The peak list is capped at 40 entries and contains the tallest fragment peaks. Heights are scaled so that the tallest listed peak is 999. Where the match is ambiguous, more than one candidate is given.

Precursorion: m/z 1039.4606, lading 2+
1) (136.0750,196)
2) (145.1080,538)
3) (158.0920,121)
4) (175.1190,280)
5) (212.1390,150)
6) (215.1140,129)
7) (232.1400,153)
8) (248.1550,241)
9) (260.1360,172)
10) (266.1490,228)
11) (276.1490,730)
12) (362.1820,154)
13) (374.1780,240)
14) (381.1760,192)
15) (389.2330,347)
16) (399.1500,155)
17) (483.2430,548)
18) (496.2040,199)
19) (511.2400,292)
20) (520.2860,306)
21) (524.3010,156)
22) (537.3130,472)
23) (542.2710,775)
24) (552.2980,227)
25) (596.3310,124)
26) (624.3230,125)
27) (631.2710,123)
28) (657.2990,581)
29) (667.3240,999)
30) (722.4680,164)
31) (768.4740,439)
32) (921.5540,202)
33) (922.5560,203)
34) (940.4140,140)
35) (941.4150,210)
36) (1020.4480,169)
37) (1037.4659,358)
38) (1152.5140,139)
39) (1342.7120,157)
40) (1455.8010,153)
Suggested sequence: (itraq4)-MLYDMENPPADDYFGR
Assignment confidence: 99%
Runners-up: none
Chemical formula: C89[13C]3H132N21[15N]O29S2; Theoretical neutral mass: 2076.9043 Da; Intensity explained: 63%; Protein match: Lipoma-preferred partner homolog (Lpp, Q8BFW7); Residues: 401-416; Organism: Mus musculus; Precursor neutral mass: 2076.907 Da; Residues whose order the peaks leave open: M5-N7, P9-D11, Y13-F14
Peak labels: 136.0750 imm. Y; 145.1080 intact tag; 158.0920 y1-NH3; 175.1190 y1; 215.1140 y2-NH3; 232.1400 y2; 248.1550 a1; 266.1490 internal PPA; 276.1490 b1; 362.1820 y3-NH3; 381.1760 internal PPAD; 389.2330 b2; 399.1500 internal PADD; 496.2040 internal PPADD; 524.3010 a3; 542.2710 y4; 552.2980 b3; 657.2990 y5; 667.3240 b4; 940.4140 y8; 1020.4480 y9-NH3; 1037.4659 y9

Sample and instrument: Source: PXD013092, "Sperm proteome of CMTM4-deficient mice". Source species: Mus musculus. Experimental condition: material: sperm; itraq mix: Cmtm4 knockout and wild type. Protease for the digest: trypsin. Instrument of acquisition: Q Exactive.